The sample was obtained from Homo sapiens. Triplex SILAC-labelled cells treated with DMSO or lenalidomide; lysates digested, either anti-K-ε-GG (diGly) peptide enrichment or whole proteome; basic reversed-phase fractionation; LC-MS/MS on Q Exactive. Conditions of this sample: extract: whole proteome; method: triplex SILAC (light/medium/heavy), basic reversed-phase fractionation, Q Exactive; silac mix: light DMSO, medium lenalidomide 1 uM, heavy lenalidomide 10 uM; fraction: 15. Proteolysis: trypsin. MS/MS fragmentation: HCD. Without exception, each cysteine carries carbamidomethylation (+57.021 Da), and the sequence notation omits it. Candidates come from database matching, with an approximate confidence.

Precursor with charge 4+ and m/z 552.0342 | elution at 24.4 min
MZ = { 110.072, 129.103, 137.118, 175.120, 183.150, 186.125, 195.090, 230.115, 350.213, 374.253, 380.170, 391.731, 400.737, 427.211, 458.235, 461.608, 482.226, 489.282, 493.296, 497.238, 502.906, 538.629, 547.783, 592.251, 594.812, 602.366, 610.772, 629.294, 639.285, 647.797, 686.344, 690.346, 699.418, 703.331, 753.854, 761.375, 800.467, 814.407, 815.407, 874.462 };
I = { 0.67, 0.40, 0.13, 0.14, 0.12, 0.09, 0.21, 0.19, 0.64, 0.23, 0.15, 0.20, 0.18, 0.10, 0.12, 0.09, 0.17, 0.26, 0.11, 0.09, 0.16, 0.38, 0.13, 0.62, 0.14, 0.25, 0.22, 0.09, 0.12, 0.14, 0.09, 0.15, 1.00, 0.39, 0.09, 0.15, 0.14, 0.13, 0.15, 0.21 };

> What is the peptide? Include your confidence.
* HGANPDLRDEDGKTPLDKAR [99%]

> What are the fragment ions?
175.120 -> y1, 374.253 -> y3, 489.282 -> y4, 602.366 -> y5, 699.418 -> y6, 350.213 -> y6++, 800.467 -> y7, 400.737 -> y7++, 493.296 -> y9++, 538.629 -> y14+++, 195.090 -> b2, 380.170 -> b4, 592.251 -> b6, 610.772 -> b11++, 639.285 -> b12++, 703.331 -> b13++, 753.854 -> b14++, 502.906 -> b14+++, 391.731 -> y7-H2O++, 547.783 -> precursor-NH3++++, 186.125 -> internal GK, 110.072 -> immonium H